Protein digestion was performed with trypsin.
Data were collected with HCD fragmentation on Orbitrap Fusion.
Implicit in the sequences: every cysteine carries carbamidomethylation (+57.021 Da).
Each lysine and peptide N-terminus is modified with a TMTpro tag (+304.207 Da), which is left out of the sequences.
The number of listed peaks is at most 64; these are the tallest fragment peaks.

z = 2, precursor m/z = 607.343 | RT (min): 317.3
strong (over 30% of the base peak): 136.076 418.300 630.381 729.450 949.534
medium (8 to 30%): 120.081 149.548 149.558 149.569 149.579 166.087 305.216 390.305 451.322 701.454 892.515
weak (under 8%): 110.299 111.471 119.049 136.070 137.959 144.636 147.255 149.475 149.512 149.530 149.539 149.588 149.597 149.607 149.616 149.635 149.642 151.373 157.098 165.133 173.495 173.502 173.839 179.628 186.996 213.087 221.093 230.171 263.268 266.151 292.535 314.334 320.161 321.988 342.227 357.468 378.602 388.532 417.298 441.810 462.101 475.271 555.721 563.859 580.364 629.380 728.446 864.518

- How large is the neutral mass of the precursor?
  1212.671 Da, obtained as 2 × (m/z − 1.00728).

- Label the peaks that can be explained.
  {"y1 +F": 166.087, "b1 +L": 418.300, "b3 +PD": 630.381, "b4 +V": 729.450, "b5 +Y": 892.515, "b6 +G": 949.534, "a1": 390.305, "a4": 701.454, "a5": 864.518, "int. GV": 157.098, "int. PD": 213.087, "int. YG": 221.093, "int. VYG": 320.161, "F immonium": 120.081, "Y immonium": 136.076, "cleaved tag": 305.216}

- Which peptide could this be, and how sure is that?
  LPDVYGVF
Estimated confidence: 0.98

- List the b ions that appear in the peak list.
  b1, b3, b4, b5 and b6.

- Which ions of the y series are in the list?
  y1.

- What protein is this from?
  Dolichyl-diphosphooligosaccharide--protein glycosyltransferase 48 kDa subunit (Ddost, O54734), residues 366 to 373.